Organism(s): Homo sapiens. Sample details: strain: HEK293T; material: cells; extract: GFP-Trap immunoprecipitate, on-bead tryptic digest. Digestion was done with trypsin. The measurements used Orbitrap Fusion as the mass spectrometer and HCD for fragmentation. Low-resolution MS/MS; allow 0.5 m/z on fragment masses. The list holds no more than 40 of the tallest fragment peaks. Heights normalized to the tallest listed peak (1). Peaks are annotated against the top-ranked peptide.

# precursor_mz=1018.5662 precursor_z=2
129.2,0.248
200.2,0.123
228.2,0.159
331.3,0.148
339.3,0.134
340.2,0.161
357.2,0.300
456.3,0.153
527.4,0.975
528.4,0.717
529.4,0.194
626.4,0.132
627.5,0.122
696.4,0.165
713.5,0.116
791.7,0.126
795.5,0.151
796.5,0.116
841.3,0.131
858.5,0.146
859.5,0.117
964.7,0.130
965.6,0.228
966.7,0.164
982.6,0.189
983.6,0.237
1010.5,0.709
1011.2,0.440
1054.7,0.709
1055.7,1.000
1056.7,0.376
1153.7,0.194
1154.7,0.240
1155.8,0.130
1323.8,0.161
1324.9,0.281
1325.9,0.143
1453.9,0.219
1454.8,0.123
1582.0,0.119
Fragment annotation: y3 +AIK = 331.3, y5 +PV = 527.4, y8 +SED = 858.5, y10 +PV = 1054.7, y11 +V = 1153.7, y13 +GL = 1323.8, b2 +QV = 228.2, b3 +E = 357.2, b4 +V = 456.3, b6 +KE = 713.5, b9 +GLV = 982.6, y1-H2O = 129.2, b3-H2O = 339.3, b3-NH3 = 340.2, b6-NH3 = 696.4, b9-H2O = 964.7, b9-NH3 = 965.6, a2 = 200.2, parent-NH3 2+ = 1010.5, b9-NH3 isotope = 966.7
Likeliest peptide: QVEVKEGLVPVSEDPVAIK
Conf.: 0.99
Mods: none
Elemental formula: C91H154N22O30
From protein: Ubiquitin carboxyl-terminal hydrolase 10 (USP10, Q14694)
Protein positions: 377-395
Residues the ladder does not order: Q1-V2, K5-E6, G7-L8, P10-V11, S12-D14, P15-V16, A17-K19